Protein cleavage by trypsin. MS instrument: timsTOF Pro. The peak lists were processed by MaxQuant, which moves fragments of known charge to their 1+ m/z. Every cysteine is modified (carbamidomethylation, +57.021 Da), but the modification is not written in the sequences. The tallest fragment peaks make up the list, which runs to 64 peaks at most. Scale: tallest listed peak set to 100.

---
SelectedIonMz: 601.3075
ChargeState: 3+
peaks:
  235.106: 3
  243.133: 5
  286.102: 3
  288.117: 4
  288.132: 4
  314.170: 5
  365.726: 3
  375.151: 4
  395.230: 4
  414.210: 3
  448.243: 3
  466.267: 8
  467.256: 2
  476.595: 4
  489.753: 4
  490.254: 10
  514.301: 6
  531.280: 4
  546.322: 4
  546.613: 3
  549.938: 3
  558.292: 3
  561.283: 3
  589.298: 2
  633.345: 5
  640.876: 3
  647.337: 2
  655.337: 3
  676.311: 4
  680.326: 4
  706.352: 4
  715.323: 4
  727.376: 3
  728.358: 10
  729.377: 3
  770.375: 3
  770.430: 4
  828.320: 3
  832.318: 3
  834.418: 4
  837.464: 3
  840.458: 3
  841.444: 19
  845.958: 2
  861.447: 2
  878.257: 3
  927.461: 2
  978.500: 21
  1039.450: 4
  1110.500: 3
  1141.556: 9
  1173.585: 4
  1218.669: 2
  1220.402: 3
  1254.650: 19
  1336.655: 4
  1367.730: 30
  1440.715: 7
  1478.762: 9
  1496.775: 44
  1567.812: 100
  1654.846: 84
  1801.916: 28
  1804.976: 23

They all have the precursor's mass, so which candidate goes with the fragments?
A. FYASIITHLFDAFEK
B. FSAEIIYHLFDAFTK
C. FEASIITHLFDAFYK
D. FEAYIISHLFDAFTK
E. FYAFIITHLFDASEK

Candidate B: FSAEIIYHLFDAFTK.

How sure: 0.99
Peak assignments:
b2	235.106
internal-EI	243.133
internal-SAE	288.117
b3-H2O	288.132
internal-AEI	314.170
y3	395.230
internal-IYH	414.210
y4	466.267
y8(2+)	489.753
internal-YHLF	561.283
y6	728.358
y7	841.444
y8	978.500
y9	1141.556
y10	1254.650
b11	1336.655
y11	1367.730
y12-H2O	1478.762
y12	1496.775
y13	1567.812
y14	1654.846
p	1801.916